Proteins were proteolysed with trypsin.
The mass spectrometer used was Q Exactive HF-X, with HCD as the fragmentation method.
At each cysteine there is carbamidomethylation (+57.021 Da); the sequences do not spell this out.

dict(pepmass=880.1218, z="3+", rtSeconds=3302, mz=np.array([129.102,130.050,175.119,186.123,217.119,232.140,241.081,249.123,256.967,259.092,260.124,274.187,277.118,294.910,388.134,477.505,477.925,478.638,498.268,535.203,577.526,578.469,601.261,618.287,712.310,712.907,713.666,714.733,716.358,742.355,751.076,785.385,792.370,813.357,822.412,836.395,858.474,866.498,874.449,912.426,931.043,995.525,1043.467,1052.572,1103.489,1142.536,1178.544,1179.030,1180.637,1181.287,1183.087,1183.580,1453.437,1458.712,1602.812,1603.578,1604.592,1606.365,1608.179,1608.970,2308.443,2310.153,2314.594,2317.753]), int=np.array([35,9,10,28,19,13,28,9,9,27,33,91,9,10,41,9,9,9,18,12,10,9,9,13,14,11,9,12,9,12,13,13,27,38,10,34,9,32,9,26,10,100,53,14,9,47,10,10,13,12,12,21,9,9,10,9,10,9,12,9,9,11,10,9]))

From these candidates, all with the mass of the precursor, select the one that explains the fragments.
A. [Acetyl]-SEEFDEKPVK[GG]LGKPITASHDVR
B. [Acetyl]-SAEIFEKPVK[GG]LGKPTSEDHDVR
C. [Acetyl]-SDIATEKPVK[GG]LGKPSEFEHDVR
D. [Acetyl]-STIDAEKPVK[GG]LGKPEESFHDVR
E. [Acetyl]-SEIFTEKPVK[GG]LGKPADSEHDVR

A, i.e. [Acetyl]-SEEFDEKPVK[GG]LGKPITASHDVR. Tally of matched b and y ions: 16 for A, 5 for B, 4 for C, 4 for D and 6 for E.

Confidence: confident, 98%
Identified fragments:
| m/z | ion |
|---|---|
| 175.119 | y1 +R |
| 274.187 | y2 +V |
| 785.385 | y7 |
| 995.525 | y9 +PI |
| 498.268 | y9^2+ |
| 1180.637 | y11 +GK |
| 866.498 | y15^2+ |
| 1052.572 | y18^2+ +DEK |
| 751.076 | y19^3+ +F |
| 130.050 | b1 +[Acetyl]-S |
| 259.092 | b2 +E |
| 388.134 | b3 +E |
| 535.203 | b4 +F |
| 1103.489 | b9 |
| 1458.712 | b11 +K[GG]L |
| 822.412 | b13^2+ +GK |
| 1183.087 | b20^2+ |
| 241.081 | b2-H2O |
| 874.449 | precursor-NH3^3+ |
| 260.124 | int. TAS |
| 1183.580 | b20^2+ M+1 |